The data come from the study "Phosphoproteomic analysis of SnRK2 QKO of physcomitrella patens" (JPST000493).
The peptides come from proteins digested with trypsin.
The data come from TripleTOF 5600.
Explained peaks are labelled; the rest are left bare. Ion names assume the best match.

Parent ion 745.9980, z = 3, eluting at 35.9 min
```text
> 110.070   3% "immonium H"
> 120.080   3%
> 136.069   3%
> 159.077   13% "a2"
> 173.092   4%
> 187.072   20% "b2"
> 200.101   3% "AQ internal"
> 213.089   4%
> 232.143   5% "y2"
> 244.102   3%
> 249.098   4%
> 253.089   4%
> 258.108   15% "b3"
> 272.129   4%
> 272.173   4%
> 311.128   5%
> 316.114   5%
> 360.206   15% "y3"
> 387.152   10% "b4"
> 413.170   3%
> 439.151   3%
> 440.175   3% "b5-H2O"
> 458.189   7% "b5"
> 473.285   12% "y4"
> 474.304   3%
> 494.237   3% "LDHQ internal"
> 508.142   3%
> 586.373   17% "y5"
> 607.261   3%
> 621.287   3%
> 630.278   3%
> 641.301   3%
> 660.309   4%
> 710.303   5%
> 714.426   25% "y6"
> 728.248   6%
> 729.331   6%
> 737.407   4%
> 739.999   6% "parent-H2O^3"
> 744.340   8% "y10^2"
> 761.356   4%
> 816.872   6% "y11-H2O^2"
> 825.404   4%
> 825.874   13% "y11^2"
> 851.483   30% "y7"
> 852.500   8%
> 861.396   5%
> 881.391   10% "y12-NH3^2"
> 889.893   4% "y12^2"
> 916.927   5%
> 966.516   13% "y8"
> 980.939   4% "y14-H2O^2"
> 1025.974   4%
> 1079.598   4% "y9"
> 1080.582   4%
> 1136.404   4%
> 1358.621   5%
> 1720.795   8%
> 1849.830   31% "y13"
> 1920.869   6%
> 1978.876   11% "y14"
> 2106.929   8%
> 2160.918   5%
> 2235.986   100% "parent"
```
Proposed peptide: DAAEAQYC[+305.0682]LDHQLIQGR (highly likely, 90%)
Modifications: glutathionylation on C8
Formula: C91H142N28O34S2
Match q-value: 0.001
Neutral mass: 2234.972 Da